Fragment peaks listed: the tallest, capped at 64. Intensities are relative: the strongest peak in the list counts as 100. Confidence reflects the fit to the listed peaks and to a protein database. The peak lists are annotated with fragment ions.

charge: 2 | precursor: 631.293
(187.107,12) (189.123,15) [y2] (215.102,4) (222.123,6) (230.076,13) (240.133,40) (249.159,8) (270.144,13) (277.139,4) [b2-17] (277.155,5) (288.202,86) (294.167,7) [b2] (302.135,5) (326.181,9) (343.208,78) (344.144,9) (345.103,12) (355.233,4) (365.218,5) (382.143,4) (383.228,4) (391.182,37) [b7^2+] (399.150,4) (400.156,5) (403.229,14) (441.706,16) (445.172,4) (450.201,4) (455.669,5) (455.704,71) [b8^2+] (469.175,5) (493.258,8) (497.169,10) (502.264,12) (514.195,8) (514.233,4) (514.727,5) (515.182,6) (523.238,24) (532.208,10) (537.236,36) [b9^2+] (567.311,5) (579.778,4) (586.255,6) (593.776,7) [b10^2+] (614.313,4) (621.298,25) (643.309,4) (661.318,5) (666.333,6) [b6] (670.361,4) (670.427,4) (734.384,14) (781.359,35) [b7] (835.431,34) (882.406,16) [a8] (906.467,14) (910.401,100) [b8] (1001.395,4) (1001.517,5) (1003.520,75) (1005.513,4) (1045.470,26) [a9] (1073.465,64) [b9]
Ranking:
#1 HRVGSEDEYLG	secure, 99%
Mods: none
Calculated monoisotopic mass: 1260.5735 Da
Matched intensity: 39%
Species: Chlorobaculum tepidum
Probably co-isolated: EKPATLYDPAR, charge 2, m/z 630.83; its peaks: y3 343.21, y5 621.30, y6 734.38, y7 835.43, y8 906.47, y9 1003.52

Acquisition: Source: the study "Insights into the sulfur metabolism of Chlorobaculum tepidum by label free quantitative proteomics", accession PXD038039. The sample is from Chlorobaculum tepidum TLS. The sample: material: whole cell lysate; time: 20 hours post incubation. Cleaved with trypsin. Fragmentation was carried out by HCD.